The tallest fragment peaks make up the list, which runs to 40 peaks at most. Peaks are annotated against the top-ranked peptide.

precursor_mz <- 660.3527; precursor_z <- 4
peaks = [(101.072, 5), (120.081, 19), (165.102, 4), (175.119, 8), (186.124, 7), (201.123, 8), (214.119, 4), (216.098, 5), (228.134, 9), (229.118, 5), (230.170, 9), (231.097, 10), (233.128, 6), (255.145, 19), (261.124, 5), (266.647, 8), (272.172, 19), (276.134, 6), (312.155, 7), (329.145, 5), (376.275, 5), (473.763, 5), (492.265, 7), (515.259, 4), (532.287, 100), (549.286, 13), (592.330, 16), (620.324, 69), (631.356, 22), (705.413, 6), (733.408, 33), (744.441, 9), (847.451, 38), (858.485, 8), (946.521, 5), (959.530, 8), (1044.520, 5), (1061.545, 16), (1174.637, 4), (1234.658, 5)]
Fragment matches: 101.072 (Imm-Q); 120.081 (Imm-F); 175.119 (y1); 186.124 (int. NV-CO); 201.123 (int. DL-CO); 214.119 (int. NV); 216.098 (int. TN); 228.134 (int. LN); 229.118 (int. DL); 230.170 (cleaved tag); 231.097 (int. TE); 233.128 (int. PY-CO); 255.145 (y2-NH3); 261.124 (int. PY); 266.647 (y4²⁺); 272.172 (y2); 276.134 (int. FQ); 329.145 (int. NVD); 492.265 (b2); 515.259 (y4-NH3); 532.287 (y4); 549.286 (b3); 592.330 (a4); 620.324 (b4); 631.356 (y5); 705.413 (a5); 733.408 (b5); 744.441 (y6); 847.451 (b6); 858.485 (y7); 946.521 (b7); 959.530 (y8); 1044.520 (b8-NH3); 1061.545 (b8); 1174.637 (b9); 1234.658 (y10)
Sequence: [TMT6plex]-FDGALNVDLTEFQTNLVPYPR
Certainty: 99%
Bond coverage: 16 of 20; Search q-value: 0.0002; Observed mass: 2637.382 Da; Order not shown by the fragments: F1-D2, T10-E11, F12-Q13, P18-Y19

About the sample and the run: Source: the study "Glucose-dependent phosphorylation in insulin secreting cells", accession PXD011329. organism=Rattus norvegicus. Recorded for this sample: strain: INS-1E; material: cell lysate; medium: Krebs-Ringer bicarbonate HEPES buffer; extract: TiO2 phosphopeptide-enriched; multiplexed conditions: high glucose 16.7 mM and low glucose 2.5 mM at 5, 30 and 60 min. Enzyme: trypsin. Spectrometer: LTQ Orbitrap Elite.